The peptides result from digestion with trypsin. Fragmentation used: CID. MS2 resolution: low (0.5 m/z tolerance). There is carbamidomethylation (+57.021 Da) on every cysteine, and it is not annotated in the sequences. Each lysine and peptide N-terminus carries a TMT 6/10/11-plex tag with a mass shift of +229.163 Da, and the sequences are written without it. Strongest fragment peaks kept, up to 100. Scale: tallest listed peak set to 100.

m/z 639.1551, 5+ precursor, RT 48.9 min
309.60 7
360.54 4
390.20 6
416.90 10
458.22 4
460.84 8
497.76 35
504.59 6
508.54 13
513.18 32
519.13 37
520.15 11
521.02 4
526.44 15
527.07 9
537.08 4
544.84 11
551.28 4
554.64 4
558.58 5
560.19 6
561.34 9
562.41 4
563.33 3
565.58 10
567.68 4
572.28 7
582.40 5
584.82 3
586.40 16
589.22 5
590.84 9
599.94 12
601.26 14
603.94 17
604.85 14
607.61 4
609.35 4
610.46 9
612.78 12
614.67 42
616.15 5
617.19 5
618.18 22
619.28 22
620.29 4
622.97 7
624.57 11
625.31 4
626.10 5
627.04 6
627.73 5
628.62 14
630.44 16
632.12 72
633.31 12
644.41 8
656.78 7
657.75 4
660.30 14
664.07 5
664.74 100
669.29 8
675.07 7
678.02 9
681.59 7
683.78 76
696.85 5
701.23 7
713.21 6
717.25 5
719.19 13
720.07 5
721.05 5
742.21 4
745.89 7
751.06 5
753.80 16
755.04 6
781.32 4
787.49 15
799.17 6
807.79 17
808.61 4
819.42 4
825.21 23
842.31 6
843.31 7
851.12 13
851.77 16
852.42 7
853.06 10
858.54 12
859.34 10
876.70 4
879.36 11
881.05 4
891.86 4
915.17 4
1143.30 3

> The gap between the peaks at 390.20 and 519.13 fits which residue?
The spacing of 128.93 matches glutamate (E), whose residue mass is 129.04.

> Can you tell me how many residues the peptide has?
A total of 21 residues.

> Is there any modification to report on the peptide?
None.

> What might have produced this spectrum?
KCEVLCNQSNKPITLTVEQSR (0.99)

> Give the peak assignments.
- y3+, 390.20
- y7++, 416.90
- y4+, 519.13
- y4+ isotope, 520.15
- b5++, 544.84
- y10++, 572.28
- y5-NH3+, 601.26
- y5+, 618.18
- b11+++, 683.78
- y6+, 719.19
- y6+ isotope, 720.07
- b13+++, 753.80
- b14+++, 787.49
- y12++, 807.79
- b15+++, 825.21
- y13++, 851.77

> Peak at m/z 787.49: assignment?
Ion: b14+++. m/z: 787.49. Corresponds to the first 14 residues (KCEVLCNQSNKPIT), charge 3+.

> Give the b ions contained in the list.
b5, b11, b13, b14 and b15.

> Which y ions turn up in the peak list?
y3, y4, y5, y6, y7, y10, y12 and y13.

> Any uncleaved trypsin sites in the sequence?
The missed-cleavage count is 1, with no cut after K1.